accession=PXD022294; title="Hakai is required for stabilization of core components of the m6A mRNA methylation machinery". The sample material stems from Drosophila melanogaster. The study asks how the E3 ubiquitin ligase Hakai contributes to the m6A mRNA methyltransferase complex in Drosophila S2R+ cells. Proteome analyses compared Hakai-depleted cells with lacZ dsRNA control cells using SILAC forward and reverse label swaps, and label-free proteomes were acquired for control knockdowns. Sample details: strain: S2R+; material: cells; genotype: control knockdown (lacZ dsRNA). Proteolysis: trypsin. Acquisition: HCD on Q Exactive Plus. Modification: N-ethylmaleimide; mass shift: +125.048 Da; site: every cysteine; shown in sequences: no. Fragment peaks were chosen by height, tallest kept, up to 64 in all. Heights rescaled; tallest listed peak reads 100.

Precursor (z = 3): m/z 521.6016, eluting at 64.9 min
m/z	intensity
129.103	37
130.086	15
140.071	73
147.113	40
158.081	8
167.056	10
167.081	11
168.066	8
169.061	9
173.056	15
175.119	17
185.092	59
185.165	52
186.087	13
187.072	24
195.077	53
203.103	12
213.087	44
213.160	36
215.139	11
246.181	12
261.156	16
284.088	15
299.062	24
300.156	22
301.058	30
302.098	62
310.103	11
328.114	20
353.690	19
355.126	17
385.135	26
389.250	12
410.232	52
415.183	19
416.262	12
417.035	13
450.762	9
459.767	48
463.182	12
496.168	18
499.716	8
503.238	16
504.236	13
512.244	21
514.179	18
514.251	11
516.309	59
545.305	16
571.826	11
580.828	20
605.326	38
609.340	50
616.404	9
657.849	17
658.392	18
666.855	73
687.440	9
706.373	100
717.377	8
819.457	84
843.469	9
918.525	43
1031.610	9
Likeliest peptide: ETDGEIVITSEKNK, firm
Chemical formula: C65H111N17O27
Cleavages seen: 12 of 13
Observed mass: 1561.783 Da
Order not fixed by the main ion series: S10-E11
Assignments: y1-H2O = 129.103; y1-NH3 = 130.086; y1 = 147.113; int. GE-H2O = 169.061; int. DG = 173.056; int. IV-CO = 185.165; int. GE = 187.072; a2 = 203.103; b2-H2O = 213.087; int. IV = 213.160; int. IT = 215.139; y2 = 261.156; int. DGE-H2O = 284.088; int. GEI = 300.156; int. DGE = 302.098; b3-H2O = 328.114; y6++ = 353.690; b4-H2O = 385.135; y3 = 389.250; y7++ = 410.232; int. DGEI = 415.183; y8-H2O++ = 450.762; y8++ = 459.767; b5-H2O = 514.179; y9++ = 516.309; y10-H2O++ = 571.826; y10++ = 580.828; y5 = 605.326; y11++ = 609.340; y12-H2O++ = 657.849; y12++ = 666.855; y6 = 706.373; y13++ = 717.377; y7 = 819.457; y8 = 918.525; y9 = 1031.610